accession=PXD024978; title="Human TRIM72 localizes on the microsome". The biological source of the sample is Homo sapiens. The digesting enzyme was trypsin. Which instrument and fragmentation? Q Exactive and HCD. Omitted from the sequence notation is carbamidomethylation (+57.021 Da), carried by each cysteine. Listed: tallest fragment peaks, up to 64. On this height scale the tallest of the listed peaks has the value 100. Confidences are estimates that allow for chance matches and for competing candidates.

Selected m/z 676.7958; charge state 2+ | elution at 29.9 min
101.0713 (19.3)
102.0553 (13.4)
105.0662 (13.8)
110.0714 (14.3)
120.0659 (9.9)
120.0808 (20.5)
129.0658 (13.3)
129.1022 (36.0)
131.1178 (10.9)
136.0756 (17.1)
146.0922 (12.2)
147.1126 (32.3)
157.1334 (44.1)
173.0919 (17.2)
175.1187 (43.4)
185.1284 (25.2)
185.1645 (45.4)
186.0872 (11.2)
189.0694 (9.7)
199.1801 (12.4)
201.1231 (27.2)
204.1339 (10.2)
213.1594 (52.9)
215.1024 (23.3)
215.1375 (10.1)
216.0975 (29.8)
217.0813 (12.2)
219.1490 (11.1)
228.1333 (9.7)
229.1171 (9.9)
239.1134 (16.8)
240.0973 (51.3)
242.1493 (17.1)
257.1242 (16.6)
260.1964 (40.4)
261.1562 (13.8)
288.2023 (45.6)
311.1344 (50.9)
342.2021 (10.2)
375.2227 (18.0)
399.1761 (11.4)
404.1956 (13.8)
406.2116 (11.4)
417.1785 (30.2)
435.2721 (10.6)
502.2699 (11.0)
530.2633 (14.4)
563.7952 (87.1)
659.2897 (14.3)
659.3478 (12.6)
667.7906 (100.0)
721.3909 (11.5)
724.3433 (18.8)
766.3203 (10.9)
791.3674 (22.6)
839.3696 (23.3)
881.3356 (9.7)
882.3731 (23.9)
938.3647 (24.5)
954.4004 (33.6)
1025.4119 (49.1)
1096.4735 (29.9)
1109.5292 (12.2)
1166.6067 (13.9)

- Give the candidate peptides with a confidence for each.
  QQAADDCEFLR 0.99

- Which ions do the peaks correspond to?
  m/z 101.07: a1
m/z 102.06: imm. E
m/z 120.08: imm. F
m/z 175.12: y1
m/z 239.11: b2-H2O
m/z 240.10: b2-NH3
m/z 257.12: b2
m/z 288.20: y2
m/z 311.13: b3-NH3
m/z 435.27: y3
m/z 667.79: precursor-H2O^2
m/z 724.34: y5
m/z 839.37: y6
m/z 954.40: y7
m/z 1096.47: y9

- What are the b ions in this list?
  b2.

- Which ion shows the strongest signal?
  The m/z 667.7906 peak is precursor-H2O^2, meaning the whole peptide after loss of water.